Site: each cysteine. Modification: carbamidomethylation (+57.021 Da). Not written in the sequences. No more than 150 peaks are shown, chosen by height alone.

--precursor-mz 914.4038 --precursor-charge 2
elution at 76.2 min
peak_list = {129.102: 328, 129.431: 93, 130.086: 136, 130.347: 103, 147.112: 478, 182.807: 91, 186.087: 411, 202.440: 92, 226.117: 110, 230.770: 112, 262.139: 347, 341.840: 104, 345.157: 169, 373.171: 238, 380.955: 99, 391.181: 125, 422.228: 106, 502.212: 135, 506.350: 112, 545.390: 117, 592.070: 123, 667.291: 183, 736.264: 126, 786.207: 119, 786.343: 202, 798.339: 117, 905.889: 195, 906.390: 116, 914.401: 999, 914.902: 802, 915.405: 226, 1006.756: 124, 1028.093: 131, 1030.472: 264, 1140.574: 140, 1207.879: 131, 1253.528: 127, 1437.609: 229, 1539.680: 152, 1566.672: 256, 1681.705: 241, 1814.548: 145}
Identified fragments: 129.10 = y1-H2O | 130.09 = y1-NH3 | 147.11 = y1 | 186.09 = b2 | 262.14 = y2 | 373.17 = y3-H2O | 391.18 = y3 | 502.21 = y4-H2O | 667.29 = y5 | 786.34 = y13++ | 798.34 = y6 | 905.89 = precursor-NH3++ | 906.39 = precursor-NH3++ iso1 | 914.40 = precursor++ | 914.90 = precursor++ iso1 | 915.41 = precursor++ iso2 | 1030.47 = b10 | 1437.61 = b13 | 1566.67 = b14
Putative IDs:
1) ANAGSLNMRDMFEEDK (confidence 90%)
Elemental formula: C74H118N22O28S2
Matched intensity: 67%
Bonds covered: 7 of 15
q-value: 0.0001
Protein match: Glucose-6-phosphate isomerase (GPI, A0A671TJT3)
Order taken from the database: A1-N2, G4-D10, F12-E13

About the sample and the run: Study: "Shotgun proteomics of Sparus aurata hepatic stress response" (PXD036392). This sample is of Sparus aurata origin. The peptides result from digestion with trypsin. The experiment used Q Exactive as its mass spectrometer.